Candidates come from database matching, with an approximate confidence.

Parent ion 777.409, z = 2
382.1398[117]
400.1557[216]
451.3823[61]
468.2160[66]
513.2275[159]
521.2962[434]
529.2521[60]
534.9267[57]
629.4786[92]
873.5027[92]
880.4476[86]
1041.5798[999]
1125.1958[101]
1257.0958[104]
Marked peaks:
mz,ion
873.5027,y9
1041.5798,y11 +PA
521.2962,y11^2
513.2275,b5
382.1398,b4-H2O
Suggested sequence: [Gln->pyro-Glu]-QSSNLPAGSGQLKAGR (prob. 0.60)

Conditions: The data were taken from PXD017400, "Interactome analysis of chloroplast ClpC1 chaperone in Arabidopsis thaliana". The sample was sourced from Arabidopsis thaliana. Sample details: material: rosette leaf, StrepTactin affinity eluate. enzyme=trypsin. Instrument used: Q Exactive.